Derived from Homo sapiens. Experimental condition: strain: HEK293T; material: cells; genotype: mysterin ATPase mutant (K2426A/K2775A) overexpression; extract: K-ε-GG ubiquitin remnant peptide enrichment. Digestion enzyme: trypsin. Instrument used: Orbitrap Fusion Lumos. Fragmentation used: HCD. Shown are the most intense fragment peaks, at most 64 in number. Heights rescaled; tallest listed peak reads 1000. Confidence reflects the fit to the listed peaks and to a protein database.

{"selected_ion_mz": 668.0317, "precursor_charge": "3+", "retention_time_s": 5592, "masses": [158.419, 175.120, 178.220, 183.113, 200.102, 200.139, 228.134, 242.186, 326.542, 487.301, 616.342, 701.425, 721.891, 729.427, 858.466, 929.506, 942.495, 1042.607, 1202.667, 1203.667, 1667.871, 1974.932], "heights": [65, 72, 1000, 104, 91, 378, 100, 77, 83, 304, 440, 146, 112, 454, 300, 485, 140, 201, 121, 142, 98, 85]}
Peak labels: 175.120 y1+ +R; 487.301 y4+ +AIQ; 616.342 y5+ +E; 729.427 y6+ +L; 858.466 y7+ +E; 929.506 y8+ +A; 942.495 b8-H2O+
Rank 1: ESTK[+114.0429]ISSLLAELEAIQR
Assignment confidence: very likely
Runners-up: none close
Modifications: a diglycine remnant of ubiquitin on K4
Formula: C85H148N24O31
Share of listed intensity explained: 44%
Backbone bonds with an ion: 6 of 16
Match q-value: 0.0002
Source protein: Transcription termination factor 2 (TTF2, Q9UNY4)
Protein's organism: Homo sapiens
Residues the ladder does not order: E1-L9, A14-Q16